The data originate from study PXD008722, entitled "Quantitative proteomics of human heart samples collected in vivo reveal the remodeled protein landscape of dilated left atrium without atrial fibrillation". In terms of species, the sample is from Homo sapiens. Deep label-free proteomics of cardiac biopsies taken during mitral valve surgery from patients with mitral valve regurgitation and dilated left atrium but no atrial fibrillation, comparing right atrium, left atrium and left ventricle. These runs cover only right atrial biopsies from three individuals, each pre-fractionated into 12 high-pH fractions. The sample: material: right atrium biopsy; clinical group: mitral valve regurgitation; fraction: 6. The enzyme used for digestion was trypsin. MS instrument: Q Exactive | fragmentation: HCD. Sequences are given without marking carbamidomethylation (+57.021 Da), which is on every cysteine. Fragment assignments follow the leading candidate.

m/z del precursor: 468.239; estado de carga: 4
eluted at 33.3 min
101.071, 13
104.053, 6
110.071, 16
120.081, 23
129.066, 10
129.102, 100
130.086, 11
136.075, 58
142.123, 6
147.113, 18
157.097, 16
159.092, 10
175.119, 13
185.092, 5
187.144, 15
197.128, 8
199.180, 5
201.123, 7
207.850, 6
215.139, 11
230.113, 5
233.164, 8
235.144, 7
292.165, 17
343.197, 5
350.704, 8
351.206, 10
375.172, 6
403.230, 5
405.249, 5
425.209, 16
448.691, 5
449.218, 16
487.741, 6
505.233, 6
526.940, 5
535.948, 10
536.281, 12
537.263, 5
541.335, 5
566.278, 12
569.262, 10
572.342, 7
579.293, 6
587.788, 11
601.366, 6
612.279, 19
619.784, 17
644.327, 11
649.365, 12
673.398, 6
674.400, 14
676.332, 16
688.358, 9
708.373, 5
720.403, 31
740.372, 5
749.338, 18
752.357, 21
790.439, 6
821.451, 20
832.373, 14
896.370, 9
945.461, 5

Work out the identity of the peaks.
129.10: y1-18
136.08: Imm-Y
612.28: y5
749.34: y6
147.11: y1
619.78: y11(2+)
449.22: y4
110.07: Imm-H
676.33: y12(2+)
832.37: y7-64
101.07: a2
130.09: y1-17
587.79: y11-64(2+)
644.33: y12-64(2+)
129.07: b2
569.26: y10(2+)
896.37: y7
104.05: Imm-M
375.17: y6(2+)
790.44: b8
505.23: y8(2+)
740.37: y13(2+)
537.26: y10-64(2+)
230.11: internal TGA
343.20: internal LTGA
405.25: internal YKL
945.46: y8-64
708.37: y13-64(2+)
448.69: y7(2+)

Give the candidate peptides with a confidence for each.
AGVYKLTGAIM(ox)HYGNMK [99%]

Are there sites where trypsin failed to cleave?
No cut occurred after K5, so the count is 1.